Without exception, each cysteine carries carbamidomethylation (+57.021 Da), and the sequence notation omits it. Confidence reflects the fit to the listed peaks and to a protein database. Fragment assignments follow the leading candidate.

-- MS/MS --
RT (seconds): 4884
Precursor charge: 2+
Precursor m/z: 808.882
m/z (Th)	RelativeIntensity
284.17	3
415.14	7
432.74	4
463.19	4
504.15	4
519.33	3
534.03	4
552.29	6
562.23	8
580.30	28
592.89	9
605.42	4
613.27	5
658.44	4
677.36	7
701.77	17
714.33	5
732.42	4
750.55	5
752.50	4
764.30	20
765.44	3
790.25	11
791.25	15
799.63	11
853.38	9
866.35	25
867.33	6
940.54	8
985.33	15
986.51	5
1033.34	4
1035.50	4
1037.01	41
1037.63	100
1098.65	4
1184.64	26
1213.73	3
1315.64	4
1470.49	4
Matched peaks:
ion	m/z
y9	940.54
y10 +P	1037.63
y10^2	519.33
y11 +F	1184.64
y11^2	592.89
y12 +M	1315.64
y12^2	658.44
y13^2 +S	701.77
b5	580.30
b6 +P	677.36
y7-H2O	752.50
b3-H2O	284.17
b4-H2O	415.14
b5-H2O	562.23
prec-H2O^2	799.63
Candidate: DVSMFPGLSNDSDVK(+6)
Estimated confidence: 0.90
Also possible: nothing close
Modified residues: a heavy SILAC label on K15
Chemical formula: C62[13C]6H107N17O26S
Intensity explained: 53%
Backbone bonds with an ion: 5 of 14
From protein: Periodic tryptophan protein 1 (PWP1, P21304)

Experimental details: Origin (species): Saccharomyces cerevisiae. Recorded for this sample: material: daughter cells; treatment: alpha-factor synchronization; time: one cell cycle after G1 release; fraction: fraction 1. Digestion: trypsin. What were the spectra measured on? LTQ Orbitrap. MS2 resolution: low (0.5 m/z tolerance).